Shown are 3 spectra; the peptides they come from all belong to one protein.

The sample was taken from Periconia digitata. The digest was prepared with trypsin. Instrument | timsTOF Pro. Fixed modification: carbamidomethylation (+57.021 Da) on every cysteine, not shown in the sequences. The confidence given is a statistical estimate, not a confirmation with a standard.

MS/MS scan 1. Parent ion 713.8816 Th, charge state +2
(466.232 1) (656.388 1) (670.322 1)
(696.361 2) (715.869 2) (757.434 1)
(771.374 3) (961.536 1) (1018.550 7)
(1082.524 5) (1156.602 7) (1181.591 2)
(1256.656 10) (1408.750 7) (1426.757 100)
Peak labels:
- 656.388: y6
- 757.434: y7
- 961.536: y9
- 1018.550: y10
- 1256.656: y12
- 466.232: b5
- 670.322: b7
- 771.374: b8
- 1082.524: b11
- 1181.591: b12
- 1426.757: precursor
Top candidate: AVTHGGFTPVDVVK 99%

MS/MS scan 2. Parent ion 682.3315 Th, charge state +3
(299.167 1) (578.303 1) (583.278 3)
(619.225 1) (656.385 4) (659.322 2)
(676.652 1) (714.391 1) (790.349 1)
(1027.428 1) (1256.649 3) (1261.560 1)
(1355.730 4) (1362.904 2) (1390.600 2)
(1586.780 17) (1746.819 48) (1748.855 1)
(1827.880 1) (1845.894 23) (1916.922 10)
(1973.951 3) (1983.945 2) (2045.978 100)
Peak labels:
- 656.385: y6
- 578.303: y11^2
- 1256.649: y12
- 1355.730: y13
- 1586.780: y15
- 1746.819: y16
- 1845.894: y17
- 1916.922: y18
- 1973.951: y19
- 299.167: b4
- 619.225: b6
- 1027.428: b10
- 1827.880: y17-18
- 676.652: precursor-17^3
Top candidate: AGAVCCAVTHGGFTPVDVVK 99%

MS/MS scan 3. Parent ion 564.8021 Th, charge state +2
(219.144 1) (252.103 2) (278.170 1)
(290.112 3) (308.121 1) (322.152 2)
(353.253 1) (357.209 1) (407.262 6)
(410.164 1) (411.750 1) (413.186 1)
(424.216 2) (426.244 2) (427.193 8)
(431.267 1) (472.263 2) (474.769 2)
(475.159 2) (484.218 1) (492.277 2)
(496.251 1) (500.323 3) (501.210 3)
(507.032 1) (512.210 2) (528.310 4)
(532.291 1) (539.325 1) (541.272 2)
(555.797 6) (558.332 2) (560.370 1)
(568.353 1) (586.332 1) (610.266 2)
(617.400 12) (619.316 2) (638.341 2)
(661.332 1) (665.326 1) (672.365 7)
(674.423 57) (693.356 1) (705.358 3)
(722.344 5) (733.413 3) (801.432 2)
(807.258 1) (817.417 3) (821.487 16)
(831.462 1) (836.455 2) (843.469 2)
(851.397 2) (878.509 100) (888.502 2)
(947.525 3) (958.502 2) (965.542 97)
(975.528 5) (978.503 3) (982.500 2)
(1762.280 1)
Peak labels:
- 407.262: y3
- 617.400: y5
- 674.423: y6
- 821.487: y7
- 878.509: y8
- 965.542: y9
- 308.121: b3
- 512.210: b5
- 722.344: b7
- 982.500: b9
- 947.525: y9-18
- 290.112: b3-18
- 817.417: b8-18
- 484.218: a5
- 555.797: precursor-18^2
Top candidate: YSGFGPILFK 99%

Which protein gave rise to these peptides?
Mitochondrial phosphate carrier protein (PDIGIT_LOCUS9679, A0A9W4XT27).

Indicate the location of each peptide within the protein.
AGAVCCAVTHGGFTPVDVVK (42-61), AVTHGGFTPVDVVK (48-61), YSGFGPILFK (189-198).

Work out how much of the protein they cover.
Together they cover 30 out of 327 residues (9%).